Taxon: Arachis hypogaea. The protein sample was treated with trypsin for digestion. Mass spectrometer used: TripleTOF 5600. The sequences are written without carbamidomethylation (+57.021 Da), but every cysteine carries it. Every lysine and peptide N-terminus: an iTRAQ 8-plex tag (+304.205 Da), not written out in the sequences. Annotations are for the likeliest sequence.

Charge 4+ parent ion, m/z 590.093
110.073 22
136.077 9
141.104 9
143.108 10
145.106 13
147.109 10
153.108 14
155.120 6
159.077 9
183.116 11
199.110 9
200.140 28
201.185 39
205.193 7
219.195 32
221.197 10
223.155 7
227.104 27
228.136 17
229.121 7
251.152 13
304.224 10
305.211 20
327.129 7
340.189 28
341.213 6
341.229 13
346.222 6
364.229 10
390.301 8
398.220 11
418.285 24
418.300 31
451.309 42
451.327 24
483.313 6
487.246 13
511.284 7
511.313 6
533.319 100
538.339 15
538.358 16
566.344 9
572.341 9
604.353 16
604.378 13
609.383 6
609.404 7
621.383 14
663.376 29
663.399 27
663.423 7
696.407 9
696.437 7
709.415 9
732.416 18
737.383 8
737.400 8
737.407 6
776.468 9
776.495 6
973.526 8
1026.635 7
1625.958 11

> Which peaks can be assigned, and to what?
mz,ion
451.327,y1
566.344,y2
663.399,y3
776.495,y4
1026.635,y6
1625.958,y11
418.300,b1
533.319,b2
604.353,b3
732.416,b4
390.301,a1
340.189,internal PEL
398.220,internal FIH
737.400,internal PELFIH
110.073,imm H
305.211,cleaved tag

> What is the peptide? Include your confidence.
  LDAQPELFIHIIPDK 99%

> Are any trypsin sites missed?
None were missed.

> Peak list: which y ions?
y1, y2, y3, y4, y6 and y11.